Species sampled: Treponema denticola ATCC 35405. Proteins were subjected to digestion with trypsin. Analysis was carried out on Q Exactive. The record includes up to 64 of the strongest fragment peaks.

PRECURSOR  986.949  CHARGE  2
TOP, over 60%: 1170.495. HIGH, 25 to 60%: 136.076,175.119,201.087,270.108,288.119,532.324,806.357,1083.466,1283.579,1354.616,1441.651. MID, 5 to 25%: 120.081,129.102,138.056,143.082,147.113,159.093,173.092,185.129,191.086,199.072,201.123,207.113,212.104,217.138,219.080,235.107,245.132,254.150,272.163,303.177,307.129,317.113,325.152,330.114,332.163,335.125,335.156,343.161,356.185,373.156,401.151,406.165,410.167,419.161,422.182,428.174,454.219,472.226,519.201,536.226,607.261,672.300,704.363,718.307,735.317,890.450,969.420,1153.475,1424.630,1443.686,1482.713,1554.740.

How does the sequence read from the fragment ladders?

Taking the precursor at m/z 986.949 with its charge of 2+, we get a neutral mass of 1971.883 Da.

y ions read from the C-terminal end; the starting point is water plus a proton (19.018):
y1 175.119: +156.101 = R
y3 422.182: +247.063 = a gap consistent with C(+57.02) + S
y4 536.226: +114.044 = N
y5 607.261: +71.035 = A
y6 735.317: +128.056 = Q
y7 806.357: +71.040 = A
y8 969.420: +163.063 = Y
y9 1083.466: +114.046 = N
y10 1170.495: +87.029 = S
y11 1283.579: +113.084 = L/I
y12 1354.616: +71.037 = A
y13 1441.651: +87.035 = S
y14 1554.740: +113.089 = L/I
Whole peptide (MH+) minus the last y ion: 418.15 = residues not identified by this step

b ladder (N-terminus first), start = proton (1.007):
b2 201.087: +200.080 = a gap consistent with A + E
b3 288.119: +87.032 = S
b4 419.161: +131.042 = M

That gives [200.080 Da]SMLSALSNYAQAN[247.063 Da]R; these steps do not settle the rest. L is written for L/I.

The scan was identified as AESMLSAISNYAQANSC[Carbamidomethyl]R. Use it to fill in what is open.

Gap 200.080 -> AE (200.080)
Gap 247.063 -> SC[Carbamidomethyl] (247.063)
Whole peptide: calculated 1971.878 Da, measured 1971.883.

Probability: 99%
Peak annotations: 175.119 y1, 422.182 y3, 536.226 y4, 607.261 y5, 735.317 y6, 806.357 y7, 969.420 y8, 1083.466 y9, 1170.495 y10, 1283.579 y11, 1354.616 y12, 1441.651 y13, 1554.740 y14, 201.087 b2, 288.119 b3, 419.161 b4, 519.201 y4-NH3, 1153.475 y10-NH3, 1424.630 y13-NH3, 270.108 b3-H2O, 401.151 b4-H2O, 672.300 b7-H2O, 173.092 a2, 185.129 int AI, 191.086 int SM-CO, 201.123 int LS, 207.113 int YA-CO, 217.138 int ML-CO, 219.080 int SM, 235.107 int YA, 245.132 int ML, 254.150 int LSA-H2O, 272.163 int LSA, 332.163 int SML, 136.076 Imm-Y